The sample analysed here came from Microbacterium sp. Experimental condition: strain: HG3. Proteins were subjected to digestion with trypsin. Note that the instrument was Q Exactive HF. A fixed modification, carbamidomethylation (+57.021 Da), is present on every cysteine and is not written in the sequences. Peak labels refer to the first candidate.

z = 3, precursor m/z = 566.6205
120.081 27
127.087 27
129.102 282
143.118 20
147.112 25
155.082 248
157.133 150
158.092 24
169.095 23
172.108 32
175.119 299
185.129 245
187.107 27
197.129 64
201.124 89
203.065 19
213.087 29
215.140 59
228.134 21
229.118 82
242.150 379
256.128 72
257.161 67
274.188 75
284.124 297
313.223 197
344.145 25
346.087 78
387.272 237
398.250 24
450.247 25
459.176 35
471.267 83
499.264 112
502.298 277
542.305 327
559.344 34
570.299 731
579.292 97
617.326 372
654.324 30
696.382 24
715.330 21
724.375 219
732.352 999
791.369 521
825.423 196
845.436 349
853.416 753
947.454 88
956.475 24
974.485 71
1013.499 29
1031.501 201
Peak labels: {"y1": 175.119, "y2": 274.188, "y3": 387.272, "y4": 502.298, "y5": 617.326, "y6": 732.352, "y7": 845.436, "y8": 974.485, "y9": 1031.501, "b5": 499.264, "b6": 570.299, "b8": 724.375, "b9": 853.416, "y1-NH3": 158.092, "y2-NH3": 257.161, "y6-NH3": 715.330, "y8-H2O": 956.475, "y9-H2O": 1013.499, "a5": 471.267, "a6": 542.305, "a8": 696.382, "a9": 825.423, "int(PG-CO)": 127.087, "int(PG)": 155.082, "int(LA-CO)": 157.133, "int(AP)": 169.095, "int(LA)": 185.129, "int(ID-CO)": 201.124, "int(ID)": 229.118, "int(GLA)": 242.150, "int(PGE)": 284.124, "int(IDD)": 344.145, "int(DDD)": 346.087, "int(RGLA)": 398.250, "int(IDDD)": 459.176}
Interpretation: GDRGLAPGEIDDDIVR
Assignment confidence: confident
Mass error: +1.0 ppm
Bond coverage: 11 of 15
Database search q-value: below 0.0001
Measured neutral mass: 1696.840 Da
Order not shown by the fragments: G1-L5